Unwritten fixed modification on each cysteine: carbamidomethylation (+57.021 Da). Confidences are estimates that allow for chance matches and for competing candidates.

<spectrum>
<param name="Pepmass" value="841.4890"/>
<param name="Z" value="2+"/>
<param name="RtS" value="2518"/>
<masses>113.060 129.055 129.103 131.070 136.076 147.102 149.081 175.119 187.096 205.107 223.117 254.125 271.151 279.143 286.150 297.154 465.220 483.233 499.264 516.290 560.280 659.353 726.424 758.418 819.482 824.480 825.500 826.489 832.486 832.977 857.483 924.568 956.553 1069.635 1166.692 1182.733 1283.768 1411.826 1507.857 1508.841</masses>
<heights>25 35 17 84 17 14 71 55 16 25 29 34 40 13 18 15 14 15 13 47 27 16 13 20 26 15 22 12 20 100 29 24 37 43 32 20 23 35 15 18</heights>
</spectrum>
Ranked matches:
#1 NRQTIIVVLENVQR [secure, 99%]
Modifications: none
Chemical formula: C72H128N24O22
Theoretical neutral mass: 1680.9635 Da
Precursor error: -0.0 ppm
Matched intensity: 55%
Protein match: Apolipoprotein B-100 (APOB, P04114)
Location: 2084-2097
Precursor neutral mass: 1680.963 Da
Residues whose order the peaks leave open: N1-R2, T4-I5, L9-E10, N11-Q13
Peak identities: 175.12 [y1]; 254.13 [b2-NH3]; 271.15 [b2]; 286.15 [y2-NH3]; 483.23 [b4-NH3]; 499.26 [y4-NH3]; 516.29 [y4]; 726.42 [b6]; 758.42 [y6]; 825.50 [b7]; 832.49 [precursor-H2O++]; 832.98 [precursor-NH3++]; 857.48 [y7]; 924.57 [b8]; 956.55 [y8]; 1069.64 [y9]; 1166.69 [b10]; 1283.77 [y11]; 1411.83 [y12]; 1507.86 [b13]

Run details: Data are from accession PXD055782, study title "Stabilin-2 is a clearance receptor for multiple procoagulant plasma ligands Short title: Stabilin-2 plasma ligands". The sample derives from Homo sapiens. Sample conditions: material: cultured cells incubated with human plasma; treatment: human plasma and biotin (TurboID proximity labeling); extract: streptavidin pull-down of biotinylated proteins. The protease used was trypsin. Precursors were fragmented using HCD; instrument: Q Exactive.